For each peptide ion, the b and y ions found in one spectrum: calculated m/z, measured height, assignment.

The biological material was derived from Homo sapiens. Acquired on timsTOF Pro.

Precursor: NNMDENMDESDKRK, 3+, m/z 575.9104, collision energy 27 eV
229.093, 0.633 <b2>;
303.214, 0.272 <y2>;
360.134, 0.747 <b3>;
431.309, 0.715 <y3>;
504.743, 0.620 <y8 2+>;
561.764, 0.544 <y9 2+>;
626.285, 0.677 <y10 2+>;
633.368, 0.633 <y5>;
683.799, 1.000 <y11 2+>;
749.319, 0.930 <y12 2+>;
762.410, 0.386 <y6>;
806.341, 0.601 <y13 2+>;
877.437, 0.291 <y7>

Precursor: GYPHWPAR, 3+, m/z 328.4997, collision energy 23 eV
333.677, 0.391 <y5 2+>;
343.209, 0.872 <y3>;
455.204, 0.513 <b4>;
529.288, 1.000 <y4>;
666.347, 0.545 <y5>

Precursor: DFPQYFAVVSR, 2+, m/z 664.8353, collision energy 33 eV
262.151, 0.429 <y2>;
263.103, 0.187 <b2>;
360.155, 0.303 <b3>;
361.219, 0.455 <y3>;
460.288, 0.510 <y4>;
488.214, 0.222 <b4>;
531.325, 0.672 <y5>;
651.277, 0.399 <b5>;
678.393, 0.626 <y6>;
841.457, 1.000 <y7>;
969.515, 0.657 <y8>;
1066.568, 0.626 <y9>

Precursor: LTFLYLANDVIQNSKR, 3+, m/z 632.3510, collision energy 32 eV
303.214, 0.280 <y2>;
362.207, 0.619 <b3>;
373.219, 0.560 <y6 2+>;
390.246, 0.463 <y3>;
475.292, 0.504 <b4>;
480.267, 0.046 <y8 2+>;
504.289, 0.376 <y4>;
537.289, 0.775 <y9 2+>;
572.807, 0.427 <y10 2+>;
629.349, 0.504 <y11 2+>;
632.347, 0.431 <y5>;
638.355, 0.321 <b5>;
710.881, 0.449 <y12 2+>;
745.432, 0.408 <y6>;
767.423, 0.229 <y13 2+>;
840.957, 1.000 <y14 2+>;
844.500, 0.339 <y7>;
959.527, 0.248 <y8>;
1051.546, 0.261 <b9>;
1073.570, 0.330 <y9>;
1144.607, 0.908 <y10>;
1257.691, 0.390 <y11>;
1420.754, 0.229 <y12>

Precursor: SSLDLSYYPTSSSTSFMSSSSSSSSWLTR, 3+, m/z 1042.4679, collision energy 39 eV
276.167, 0.403 <y2>;
389.251, 0.530 <y3>;
403.182, 0.530 <b4>;
516.266, 0.642 <b5>;
575.330, 0.813 <y4>;
603.298, 0.403 <b6>;
636.297, 0.634 <y12 2+>;
662.362, 0.552 <y5>;
749.394, 0.381 <y6>;
766.362, 0.575 <b7>;
775.351, 1.000 <y14 2+>;
836.426, 0.343 <y7>;
923.458, 0.463 <y8>;
929.425, 0.679 <b8>;
956.423, 0.082 <y18 2+>;
1010.490, 0.328 <y9>;
1050.463, 0.515 <y20 2+>;
1097.522, 0.492 <y10>;
1098.989, 0.545 <y21 2+>;
1127.526, 0.381 <b10>;
1180.521, 0.254 <y22 2+>;
1214.558, 0.478 <b11>;
1402.627, 0.336 <y13>

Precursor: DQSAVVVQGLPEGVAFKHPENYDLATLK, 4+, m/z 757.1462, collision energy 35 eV
244.093, 0.295 <b2>;
273.186, 0.500 <y5 2+>;
331.125, 0.545 <b3>;
361.245, 0.758 <y3>;
402.162, 0.455 <b4>;
432.282, 0.068 <y4>;
501.230, 0.636 <b5>;
545.366, 0.614 <y5>;
582.301, 0.758 <y10 2+>;
600.299, 0.553 <b6>;
650.830, 0.750 <y11 2+>;
660.393, 0.424 <y6>;
699.367, 0.720 <b7>;
788.412, 0.394 <y13 2+>;
823.456, 0.159 <y7>;
823.930, 0.371 <y14 2+>;
827.426, 0.523 <b8>;
884.447, 0.636 <b9>;
901.975, 1.000 <y16 2+>;
966.497, 0.364 <y17 2+>;
997.531, 0.470 <b10>;
1015.023, 0.402 <y18 2+>;
1071.565, 0.409 <y19 2+>;
1100.076, 0.417 <y20 2+>;
1163.594, 0.485 <y10>;
1164.105, 0.477 <y21 2+>;
1213.639, 0.402 <y22 2+>;
1300.653, 0.151 <y11>